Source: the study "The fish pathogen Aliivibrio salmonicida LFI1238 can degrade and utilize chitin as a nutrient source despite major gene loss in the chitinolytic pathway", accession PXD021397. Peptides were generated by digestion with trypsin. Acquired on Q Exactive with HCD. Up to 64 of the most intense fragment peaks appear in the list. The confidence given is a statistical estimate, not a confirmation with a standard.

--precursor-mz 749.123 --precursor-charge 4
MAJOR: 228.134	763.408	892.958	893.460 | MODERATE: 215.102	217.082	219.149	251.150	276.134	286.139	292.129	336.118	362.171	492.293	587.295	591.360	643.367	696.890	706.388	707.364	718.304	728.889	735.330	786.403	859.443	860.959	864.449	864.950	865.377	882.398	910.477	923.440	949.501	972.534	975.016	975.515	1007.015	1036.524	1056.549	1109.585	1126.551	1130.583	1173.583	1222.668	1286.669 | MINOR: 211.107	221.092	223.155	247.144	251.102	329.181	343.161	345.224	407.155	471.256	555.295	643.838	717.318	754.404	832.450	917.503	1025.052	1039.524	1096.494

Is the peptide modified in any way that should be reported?
Affirmative: oxidation on M23.

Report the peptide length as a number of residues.
It has 27 residues.

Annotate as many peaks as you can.
y5+ = 707.364 | y7+ = 923.440 | y8+ = 1036.524 | y9+ = 1173.583 | y9++ = 587.295 | y10+ = 1286.669 | y10++ = 643.838 | y12++ = 728.889 | y13++ = 786.403 | y15++ = 864.449 | y16++ = 892.958 | y17++ = 949.501 | y18++ = 1007.015 | y19++ = 1056.549 | b2+ = 228.134 | b3+ = 329.181 | b7+ = 735.330 | b8+ = 882.398 | b10+ = 1096.494 | y5-CH4SO+ = 643.367 | y7-CH4SO+ = 859.443 | y9-CH4SO+ = 1109.585 | y9-CH4SO++ = 555.295 | y10-CH4SO+ = 1222.668 | y12-CH4SO++ = 696.890 | y13-CH4SO++ = 754.404 | y15-CH4SO++ = 832.450 | y16-CH4SO++ = 860.959 | y17-CH4SO++ = 917.503 | y18-CH4SO++ = 975.016 | b2-NH3+ = 211.107 | b7-H2O+ = 717.318 | b7-NH3+ = 718.304 | b8-NH3+ = 865.377 | internal-GAF = 276.134 | internal-DLG = 286.139 | internal-YGA = 292.129 | internal-DYG = 336.118 | internal-DLGG = 343.161 | internal-FVD = 362.171 | internal-DYGA = 407.155 | y15++ iso1 = 864.950 | y16++ iso1 = 893.460 | y18-CH4SO++ iso1 = 975.515

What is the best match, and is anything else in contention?
NLTDYGAFVDLGGVDGLLHITDM(ox)AWKR - 0.99
Probable co-eluting peptide: ANESDVKDLFSEFGDVFAVR [z=3] - y3+ = 345.224 | y4+ = 492.293 | y5+ = 591.360 | y6+ = 706.388 | y7+ = 763.408 | y8+ = 910.477 | y9+ = 1039.524 | y10+ = 1126.551